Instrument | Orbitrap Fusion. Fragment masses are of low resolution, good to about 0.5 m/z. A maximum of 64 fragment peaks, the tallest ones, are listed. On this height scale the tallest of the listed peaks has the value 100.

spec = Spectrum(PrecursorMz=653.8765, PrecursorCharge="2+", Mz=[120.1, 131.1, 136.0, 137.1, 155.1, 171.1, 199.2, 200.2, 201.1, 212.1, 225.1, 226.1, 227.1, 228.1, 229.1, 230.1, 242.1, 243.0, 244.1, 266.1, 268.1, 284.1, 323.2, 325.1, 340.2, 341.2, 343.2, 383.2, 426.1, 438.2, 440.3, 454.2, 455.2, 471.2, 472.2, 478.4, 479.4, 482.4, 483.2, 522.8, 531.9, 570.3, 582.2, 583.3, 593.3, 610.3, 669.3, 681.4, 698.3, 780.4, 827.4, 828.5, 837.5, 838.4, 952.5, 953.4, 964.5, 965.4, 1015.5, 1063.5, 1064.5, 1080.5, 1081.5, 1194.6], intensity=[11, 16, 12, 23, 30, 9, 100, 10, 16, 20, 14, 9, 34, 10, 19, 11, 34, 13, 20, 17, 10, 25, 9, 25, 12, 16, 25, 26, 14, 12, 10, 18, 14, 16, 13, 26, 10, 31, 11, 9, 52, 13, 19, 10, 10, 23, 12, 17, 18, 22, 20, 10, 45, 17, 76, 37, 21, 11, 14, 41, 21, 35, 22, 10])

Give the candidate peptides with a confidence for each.
1. ILQDGGLQVVEK(+8) (prob. 0.99)

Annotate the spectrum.
y1-H2O 137.1
y1 155.1
a2 199.2
b2 227.1
y2-H2O 266.1
y2 284.1
y3 383.2
y4 482.4
y10-H2O 2+ 531.9
y5-NH3 593.3
y5 610.3
a7 669.3
y7 780.4
y8 837.5
y8 iso1 838.4
y9 952.5
y9 iso1 953.4
y10 1080.5
y10 iso1 1081.5

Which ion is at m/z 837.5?
The annotation at m/z 837.5 is y8, which stands for the last 8 residues (GGLQVVEK), charge 1+.

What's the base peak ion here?
The identity of the m/z 199.2 peak is a2: the first 2 residues (IL), charge 1+, minus CO.